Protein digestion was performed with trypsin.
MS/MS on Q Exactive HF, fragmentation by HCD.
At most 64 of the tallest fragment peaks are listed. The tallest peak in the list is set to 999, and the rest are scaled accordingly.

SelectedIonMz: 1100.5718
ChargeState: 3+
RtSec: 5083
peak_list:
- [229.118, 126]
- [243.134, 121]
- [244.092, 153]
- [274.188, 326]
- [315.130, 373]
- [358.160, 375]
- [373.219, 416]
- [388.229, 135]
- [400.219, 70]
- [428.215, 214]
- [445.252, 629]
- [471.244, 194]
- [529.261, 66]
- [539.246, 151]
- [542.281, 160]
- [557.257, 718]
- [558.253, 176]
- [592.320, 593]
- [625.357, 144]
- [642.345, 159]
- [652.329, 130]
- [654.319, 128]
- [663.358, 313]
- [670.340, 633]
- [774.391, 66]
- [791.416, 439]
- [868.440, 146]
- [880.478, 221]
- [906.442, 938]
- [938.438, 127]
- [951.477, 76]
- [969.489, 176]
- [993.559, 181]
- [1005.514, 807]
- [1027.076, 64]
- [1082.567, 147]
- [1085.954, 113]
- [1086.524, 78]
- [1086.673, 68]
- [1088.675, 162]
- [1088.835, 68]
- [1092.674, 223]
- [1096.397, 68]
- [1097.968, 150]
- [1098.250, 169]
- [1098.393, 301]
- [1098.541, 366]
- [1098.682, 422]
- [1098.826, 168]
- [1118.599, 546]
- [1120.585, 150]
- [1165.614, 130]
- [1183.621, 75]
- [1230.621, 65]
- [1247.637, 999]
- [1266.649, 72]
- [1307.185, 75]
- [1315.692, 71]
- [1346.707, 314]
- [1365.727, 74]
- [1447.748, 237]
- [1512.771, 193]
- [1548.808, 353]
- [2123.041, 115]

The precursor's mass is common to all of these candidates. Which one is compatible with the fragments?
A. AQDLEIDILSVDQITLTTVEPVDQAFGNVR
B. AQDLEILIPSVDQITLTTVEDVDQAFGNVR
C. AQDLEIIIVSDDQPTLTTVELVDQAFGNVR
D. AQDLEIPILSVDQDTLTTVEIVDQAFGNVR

D, peptide AQDLEIPILSVDQDTLTTVEIVDQAFGNVR.

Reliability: 99%
Annotation: [(1247.637, "y11"), (906.442, "y8"), (1005.514, "y9"), (557.257, "b5"), (670.340, "b6"), (445.252, "y4"), (592.320, "y5"), (1118.599, "y10"), (791.416, "y7"), (358.160, "int DLE"), (315.130, "b3"), (1548.808, "y14"), (274.188, "y2"), (1346.707, "y12"), (663.358, "y6"), (1447.748, "y13"), (880.478, "b8"), (428.215, "b4"), (471.244, "int DLEI"), (993.559, "b9"), (642.345, "a6"), (244.092, "int QD"), (539.246, "b5-H2O"), (625.357, "int PILSVD"), (388.229, "y3"), (652.329, "b6-H2O"), (229.118, "int DL"), (243.134, "int LE"), (1307.185, "y24-NH3²⁺"), (1315.692, "y24²⁺"), (400.219, "a4"), (529.261, "a5"), (774.391, "y7-NH3"), (1230.621, "y11-NH3")]